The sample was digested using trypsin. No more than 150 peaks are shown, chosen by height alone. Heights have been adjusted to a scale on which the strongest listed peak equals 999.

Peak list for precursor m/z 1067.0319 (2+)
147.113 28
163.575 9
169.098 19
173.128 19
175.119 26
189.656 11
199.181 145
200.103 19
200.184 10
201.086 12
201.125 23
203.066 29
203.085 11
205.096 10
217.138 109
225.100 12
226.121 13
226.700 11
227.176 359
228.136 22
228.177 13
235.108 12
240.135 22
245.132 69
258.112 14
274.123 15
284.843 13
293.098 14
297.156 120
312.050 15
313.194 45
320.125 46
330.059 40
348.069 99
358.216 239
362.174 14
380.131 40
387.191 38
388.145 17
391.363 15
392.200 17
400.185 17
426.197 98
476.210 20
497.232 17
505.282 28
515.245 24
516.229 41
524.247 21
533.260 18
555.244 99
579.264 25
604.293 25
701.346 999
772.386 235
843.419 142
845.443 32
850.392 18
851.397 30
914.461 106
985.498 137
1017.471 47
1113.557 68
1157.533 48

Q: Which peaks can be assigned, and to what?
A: 147.113 [y1], 169.098 [internal AP], 199.181 [a2], 200.103 [internal AQ], 200.184 [a2 iso1], 201.086 [internal AE], 203.066 [internal DS], 217.138 [internal IM-28], 227.176 [b2], 228.177 [b2 iso1], 240.135 [internal AAP], 245.132 [internal IM], 258.112 [internal QE], 297.156 [internal PAQ], 358.216 [b3], 387.191 [y3-18], 392.200 [internal MIF], 426.197 [internal PAQE], 505.282 [internal IMIF], 515.245 [y4-18], 516.229 [y4-17], 533.260 [y4], 555.244 [internal PAQEE], 604.293 [y5], 701.346 [y6], 772.386 [y7], 843.419 [y8], 914.461 [y9], 985.498 [y10], 1113.557 [y12]

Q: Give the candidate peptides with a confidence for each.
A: LIMIFDSAEGAAAAAPAQEEK (confident, 99%)